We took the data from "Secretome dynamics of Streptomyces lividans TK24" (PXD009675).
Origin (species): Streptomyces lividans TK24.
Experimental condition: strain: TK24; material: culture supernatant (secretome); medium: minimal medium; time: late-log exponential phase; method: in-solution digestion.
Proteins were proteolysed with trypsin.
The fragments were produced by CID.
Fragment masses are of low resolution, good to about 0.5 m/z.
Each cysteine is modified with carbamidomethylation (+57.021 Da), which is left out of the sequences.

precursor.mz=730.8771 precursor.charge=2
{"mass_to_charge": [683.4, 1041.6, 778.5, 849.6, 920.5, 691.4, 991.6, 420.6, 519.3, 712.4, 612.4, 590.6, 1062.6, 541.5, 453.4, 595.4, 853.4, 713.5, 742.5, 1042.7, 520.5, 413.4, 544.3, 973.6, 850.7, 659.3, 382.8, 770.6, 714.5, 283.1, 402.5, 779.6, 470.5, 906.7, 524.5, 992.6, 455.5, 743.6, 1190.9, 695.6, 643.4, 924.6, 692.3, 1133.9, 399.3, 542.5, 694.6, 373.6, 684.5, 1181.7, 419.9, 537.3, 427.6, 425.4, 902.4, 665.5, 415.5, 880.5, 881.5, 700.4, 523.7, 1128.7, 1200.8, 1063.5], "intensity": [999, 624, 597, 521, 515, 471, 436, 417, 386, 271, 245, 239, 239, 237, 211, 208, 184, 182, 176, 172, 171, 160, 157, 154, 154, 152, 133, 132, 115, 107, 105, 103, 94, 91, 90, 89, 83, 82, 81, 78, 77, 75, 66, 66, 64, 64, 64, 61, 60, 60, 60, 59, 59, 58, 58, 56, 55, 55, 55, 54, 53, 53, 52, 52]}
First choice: AAQGAAAAASTAVSASR
Match probability: 0.99
Modified residues: none
Calculated monoisotopic mass: 1459.7379 Da
Precursor error: +1.2 ppm
Intensity explained: 70%
Organism: Streptomyces lividans
Measured neutral mass: 1459.740 Da
Stretches of unproven order: A2-A5, T11-A12, A15-R17
Interpreted peaks:
- y5, 519.3
- y7, 691.4
- y8, 778.5
- y9, 849.6
- y9++, 425.4
- y10, 920.5
- y11, 991.6
- y12, 1062.6
- y16++, 695.6
- b5, 399.3
- b7, 541.5
- b8, 612.4
- b9, 683.4
- b10, 770.6
- b13, 1041.6
- b14, 1128.7
- y10-H2O, 902.4
- y11-H2O, 973.6
- b6-NH3, 453.4
- b8-NH3, 595.4
- b9-H2O, 665.5
- b11-H2O, 853.4
- b12-H2O, 924.6
- b15-H2O, 1181.7
- a10, 742.5
- y5 isotope, 520.5
- b7 isotope, 542.5
- b9 isotope, 684.5
- y7 isotope, 692.3
- y8 isotope, 779.6
- y9 isotope, 850.7
- y11 isotope, 992.6
- b13 isotope, 1042.7
- y12 isotope, 1063.5